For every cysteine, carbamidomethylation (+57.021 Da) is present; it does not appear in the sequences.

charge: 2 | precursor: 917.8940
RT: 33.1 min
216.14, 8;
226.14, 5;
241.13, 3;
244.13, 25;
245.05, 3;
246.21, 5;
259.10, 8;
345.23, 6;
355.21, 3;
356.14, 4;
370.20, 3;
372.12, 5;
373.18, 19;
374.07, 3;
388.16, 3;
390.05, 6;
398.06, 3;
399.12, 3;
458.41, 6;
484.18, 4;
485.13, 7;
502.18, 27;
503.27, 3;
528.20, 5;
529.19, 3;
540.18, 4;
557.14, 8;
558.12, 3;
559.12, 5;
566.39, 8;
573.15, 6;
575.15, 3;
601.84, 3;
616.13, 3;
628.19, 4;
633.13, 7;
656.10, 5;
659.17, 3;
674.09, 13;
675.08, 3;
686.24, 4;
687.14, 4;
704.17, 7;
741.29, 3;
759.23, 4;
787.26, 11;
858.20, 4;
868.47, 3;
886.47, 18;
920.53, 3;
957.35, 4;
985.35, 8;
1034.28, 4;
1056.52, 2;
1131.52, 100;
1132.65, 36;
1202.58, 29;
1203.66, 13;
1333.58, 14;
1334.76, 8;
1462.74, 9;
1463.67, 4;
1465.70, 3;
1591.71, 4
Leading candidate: NEEEMAPDGCEDIVVK, probability 99%
Mods: only the fixed ones; Calculated mass: 1833.7761 Da; Precursor error: -1.4 ppm; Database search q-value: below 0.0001; Organism: Homo sapiens; Precursor neutral mass: 1833.773 Da; Residues whose order the peaks leave open: N1-E2, P7-D12, I13-V14, V15-K16
Annotation: {"1131.52": "y10", "1132.65": "y10 13C", "1202.58": "y11", "502.18": "b4", "244.13": "b2", "373.18": "b3", "1333.58": "y12", "1203.66": "y11 13C", "787.26": "y14-H2O^2", "1462.74": "y13", "1334.76": "y12 13C", "566.39": "y10^2", "216.14": "a2", "704.17": "b6", "633.13": "b5", "485.13": "b4-NH3", "458.41": "y4", "226.14": "b2-H2O", "246.21": "y2", "484.18": "b4-H2O", "1591.71": "y14", "356.14": "b3-NH3", "686.24": "b6-H2O", "1463.67": "y13 13C", "355.21": "b3-H2O", "601.84": "y11^2", "616.13": "b5-NH3", "503.27": "b4 13C", "374.07": "b3 13C"}

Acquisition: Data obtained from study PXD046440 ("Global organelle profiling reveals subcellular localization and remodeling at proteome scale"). Organisms in this study: Homo sapiens and Human coronavirus OC43. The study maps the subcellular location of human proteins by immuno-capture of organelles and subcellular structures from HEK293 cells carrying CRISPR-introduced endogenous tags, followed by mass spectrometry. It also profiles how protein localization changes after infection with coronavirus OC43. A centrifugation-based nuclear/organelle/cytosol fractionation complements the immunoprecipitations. Experimental condition: strain: HEK293; material: cells. The peptides come from proteins digested with trypsin. Data were collected with HCD fragmentation on Orbitrap Fusion Lumos. MS2 resolution: low (0.5 m/z tolerance).